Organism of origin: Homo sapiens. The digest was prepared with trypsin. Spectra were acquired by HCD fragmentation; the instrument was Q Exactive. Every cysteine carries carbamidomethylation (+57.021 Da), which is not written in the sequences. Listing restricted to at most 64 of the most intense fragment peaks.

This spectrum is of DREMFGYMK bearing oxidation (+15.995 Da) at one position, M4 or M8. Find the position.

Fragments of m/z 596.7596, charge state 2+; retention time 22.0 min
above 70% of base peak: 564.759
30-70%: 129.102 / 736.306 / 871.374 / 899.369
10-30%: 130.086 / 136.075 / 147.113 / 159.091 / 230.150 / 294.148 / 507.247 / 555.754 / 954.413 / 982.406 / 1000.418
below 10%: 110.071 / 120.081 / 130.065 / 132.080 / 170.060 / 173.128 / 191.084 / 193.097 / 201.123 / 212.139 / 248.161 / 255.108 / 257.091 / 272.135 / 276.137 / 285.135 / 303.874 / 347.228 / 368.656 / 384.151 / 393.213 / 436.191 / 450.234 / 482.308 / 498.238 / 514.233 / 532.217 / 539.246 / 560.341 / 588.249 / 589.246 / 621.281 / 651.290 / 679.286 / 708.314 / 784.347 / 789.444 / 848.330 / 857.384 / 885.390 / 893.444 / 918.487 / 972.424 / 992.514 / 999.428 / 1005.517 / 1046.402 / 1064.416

Looking at y2 at 294.148, b6 at 736.306 and b7 at 899.369, the match is with M8, not with M4. Position of the modification: M8. Written out: DREMFGYM[Oxidation]K.

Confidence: almost certain
Ion assignments: y1 (147.11) | y2 (294.15) | y4 (514.23) | y8(2+) (539.25) | b2 (272.14) | b4 (532.22) | b5 (679.29) | b6 (736.31) | b6(2+) (368.66) | b7 (899.37) | b8 (1046.40) | y1-H2O (129.10) | y1-NH3 (130.09) | y2-CH4SO (230.15) | y2-H2O (276.14) | y3-CH4SO (393.21) | y4-CH4SO (450.23) | y7-CH4SO (857.38) | y8-CH4SO(2+) (507.25) | b2-NH3 (255.11) | b3-NH3 (384.15) | b8-CH4SO (982.41) | a5 (651.29) | a6 (708.31) | a7 (871.37) | parent-CH4SO(2+) (564.76) | parent-NH3(2+) (588.25) | immonium F (120.08) | immonium Y (136.08)